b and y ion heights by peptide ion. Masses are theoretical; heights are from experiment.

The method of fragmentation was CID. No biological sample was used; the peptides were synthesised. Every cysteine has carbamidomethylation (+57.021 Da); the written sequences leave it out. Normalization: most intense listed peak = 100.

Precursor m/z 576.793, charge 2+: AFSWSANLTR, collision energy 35
#1 moz=175.119 rel_int=7 assignment=y1
#2 moz=219.113 rel_int=17 assignment=b2
#3 moz=276.167 rel_int=26 assignment=y2
#4 moz=306.145 rel_int=20 assignment=b3
#5 moz=389.251 rel_int=13 assignment=y3
#6 moz=424.225 rel_int=4 assignment=y7++
#7 moz=467.741 rel_int=52 assignment=y8++
#8 moz=492.224 rel_int=13 assignment=b4
#9 moz=503.294 rel_int=26 assignment=y4
#10 moz=541.275 rel_int=6 assignment=y9++
#11 moz=574.331 rel_int=1 assignment=y5
#12 moz=579.256 rel_int=1 assignment=b5
#13 moz=650.293 rel_int=10 assignment=b6
#14 moz=661.363 rel_int=90 assignment=y6
#15 moz=764.336 rel_int=5 assignment=b7
#16 moz=847.442 rel_int=47 assignment=y7
#17 moz=877.420 rel_int=17 assignment=b8
#18 moz=934.474 rel_int=100 assignment=y8
#19 moz=978.468 rel_int=10 assignment=b9

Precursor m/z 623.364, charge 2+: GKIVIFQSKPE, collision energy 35
#1 moz=186.124 rel_int=4 assignment=b2
#2 moz=245.113 rel_int=54 assignment=y2
#3 moz=256.184 rel_int=1 assignment=b5++
#4 moz=299.208 rel_int=11 assignment=b3
#5 moz=368.187 rel_int=1 assignment=y6++
#6 moz=373.208 rel_int=9 assignment=y3
#7 moz=398.276 rel_int=25 assignment=b4
#8 moz=437.263 rel_int=1 assignment=b8++
#9 moz=460.240 rel_int=14 assignment=y4
#10 moz=474.263 rel_int=2 assignment=y8++
#11 moz=501.311 rel_int=2 assignment=b9++
#12 moz=511.360 rel_int=34 assignment=b5
#13 moz=530.805 rel_int=2 assignment=y9++
#14 moz=549.837 rel_int=8 assignment=b10++
#15 moz=588.299 rel_int=13 assignment=y5
#16 moz=594.853 rel_int=8 assignment=y10++
#17 moz=658.429 rel_int=17 assignment=b6
#18 moz=735.367 rel_int=69 assignment=y6
#19 moz=786.487 rel_int=16 assignment=b7
#20 moz=848.451 rel_int=53 assignment=y7
#21 moz=873.519 rel_int=18 assignment=b8
#22 moz=947.520 rel_int=48 assignment=y8
#23 moz=1001.614 rel_int=100 assignment=b9
#24 moz=1060.604 rel_int=30 assignment=y9
#25 moz=1098.667 rel_int=1 assignment=b10
#26 moz=1188.699 rel_int=1 assignment=y10

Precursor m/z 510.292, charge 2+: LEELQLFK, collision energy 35
#1 moz=147.113 rel_int=2 assignment=y1
#2 moz=243.134 rel_int=32 assignment=b2
#3 moz=268.166 rel_int=1 assignment=y4++
#4 moz=294.181 rel_int=10 assignment=y2
#5 moz=372.177 rel_int=10 assignment=b3
#6 moz=389.229 rel_int=3 assignment=y6++
#7 moz=407.265 rel_int=11 assignment=y3
#8 moz=453.750 rel_int=12 assignment=y7++
#9 moz=485.261 rel_int=7 assignment=b4
#10 moz=535.324 rel_int=10 assignment=y4
#11 moz=613.319 rel_int=6 assignment=b5
#12 moz=648.408 rel_int=17 assignment=y5
#13 moz=726.403 rel_int=8 assignment=b6
#14 moz=777.451 rel_int=100 assignment=y6
#15 moz=873.472 rel_int=10 assignment=b7
#16 moz=906.493 rel_int=11 assignment=y7

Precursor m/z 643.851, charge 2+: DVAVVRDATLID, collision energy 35
#1 moz=215.103 rel_int=1 assignment=b2
#2 moz=247.129 rel_int=9 assignment=y2
#3 moz=286.140 rel_int=2 assignment=b3
#4 moz=360.213 rel_int=2 assignment=y3
#5 moz=378.206 rel_int=1 assignment=b7++
#6 moz=385.208 rel_int=2 assignment=b4
#7 moz=402.217 rel_int=1 assignment=y7++
#8 moz=451.751 rel_int=1 assignment=y8++
#9 moz=461.261 rel_int=5 assignment=y4
#10 moz=464.248 rel_int=2 assignment=b9++
#11 moz=484.277 rel_int=2 assignment=b5
#12 moz=501.285 rel_int=1 assignment=y9++
#13 moz=520.790 rel_int=33 assignment=b10++
#14 moz=532.298 rel_int=1 assignment=y5
#15 moz=536.803 rel_int=2 assignment=y10++
#16 moz=577.332 rel_int=100 assignment=b11++
#17 moz=586.338 rel_int=2 assignment=y11++
#18 moz=647.325 rel_int=1 assignment=y6
#19 moz=755.405 rel_int=1 assignment=b7
#20 moz=803.426 rel_int=3 assignment=y7
#21 moz=826.442 rel_int=11 assignment=b8
#22 moz=902.494 rel_int=6 assignment=y8
#23 moz=927.489 rel_int=9 assignment=b9
#24 moz=1001.563 rel_int=1 assignment=y9
#25 moz=1040.573 rel_int=49 assignment=b10
#26 moz=1072.600 rel_int=1 assignment=y10
#27 moz=1153.658 rel_int=1 assignment=b11

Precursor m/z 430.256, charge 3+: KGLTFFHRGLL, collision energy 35
#1 moz=132.102 rel_int=4 assignment=y1
#2 moz=186.124 rel_int=1 assignment=b2
#3 moz=200.631 rel_int=1 assignment=b4++
#4 moz=229.658 rel_int=1 assignment=y4++
#5 moz=245.186 rel_int=2 assignment=y2
#6 moz=274.166 rel_int=1 assignment=b5++
#7 moz=302.207 rel_int=1 assignment=y3
#8 moz=347.700 rel_int=1 assignment=b6++
#9 moz=371.722 rel_int=59 assignment=y6++
#10 moz=400.255 rel_int=3 assignment=b4
#11 moz=416.229 rel_int=4 assignment=b7++
#12 moz=445.256 rel_int=9 assignment=y7++
#13 moz=458.309 rel_int=19 assignment=y4
#14 moz=522.791 rel_int=3 assignment=b9++
#15 moz=547.324 rel_int=13 assignment=b5
#16 moz=579.333 rel_int=28 assignment=b10++
#17 moz=580.832 rel_int=100 assignment=y10++
#18 moz=595.367 rel_int=47 assignment=y5
#19 moz=694.392 rel_int=4 assignment=b6
#20 moz=742.436 rel_int=13 assignment=y6
#21 moz=831.451 rel_int=1 assignment=b7
#22 moz=889.504 rel_int=3 assignment=y7
#23 moz=990.552 rel_int=1 assignment=y8
#24 moz=1044.574 rel_int=1 assignment=b9

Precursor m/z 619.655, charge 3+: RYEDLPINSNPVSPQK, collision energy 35
#1 moz=225.111 rel_int=1 assignment=b3++
#2 moz=230.132 rel_int=1 assignment=y4++
#3 moz=275.171 rel_int=2 assignment=y2
#4 moz=320.172 rel_int=1 assignment=b2
#5 moz=328.192 rel_int=18 assignment=y6++
#6 moz=339.166 rel_int=4 assignment=b5++
#7 moz=372.224 rel_int=24 assignment=y3
#8 moz=385.214 rel_int=6 assignment=y7++
#9 moz=387.693 rel_int=35 assignment=b6++
#10 moz=428.730 rel_int=5 assignment=y8++
#11 moz=444.235 rel_int=18 assignment=b7++
#12 moz=449.214 rel_int=4 assignment=b3
#13 moz=459.256 rel_int=33 assignment=y4
#14 moz=485.751 rel_int=17 assignment=y9++
#15 moz=501.256 rel_int=24 assignment=b8++
#16 moz=542.293 rel_int=5 assignment=y10++
#17 moz=544.772 rel_int=28 assignment=b9++
#18 moz=558.325 rel_int=11 assignment=y5
#19 moz=564.241 rel_int=9 assignment=b4
#20 moz=590.820 rel_int=42 assignment=y11++
#21 moz=601.794 rel_int=100 assignment=b10++
#22 moz=647.362 rel_int=13 assignment=y12++
#23 moz=650.320 rel_int=7 assignment=b11++
#24 moz=655.377 rel_int=98 assignment=y6
#25 moz=677.325 rel_int=95 assignment=b5
#26 moz=699.854 rel_int=44 assignment=b12++
#27 moz=704.875 rel_int=5 assignment=y13++
#28 moz=743.370 rel_int=33 assignment=b13++
#29 moz=769.396 rel_int=20 assignment=y14++
#30 moz=769.420 rel_int=20 assignment=y7
#31 moz=774.378 rel_int=8 assignment=b6
#32 moz=855.926 rel_int=9 assignment=b15++
#33 moz=856.452 rel_int=26 assignment=y8
#34 moz=887.462 rel_int=26 assignment=b7
#35 moz=970.495 rel_int=12 assignment=y9
#36 moz=1001.505 rel_int=9 assignment=b8
#37 moz=1083.579 rel_int=1 assignment=y10
#38 moz=1088.537 rel_int=5 assignment=b9
#39 moz=1180.632 rel_int=1 assignment=y11
#40 moz=1202.580 rel_int=11 assignment=b10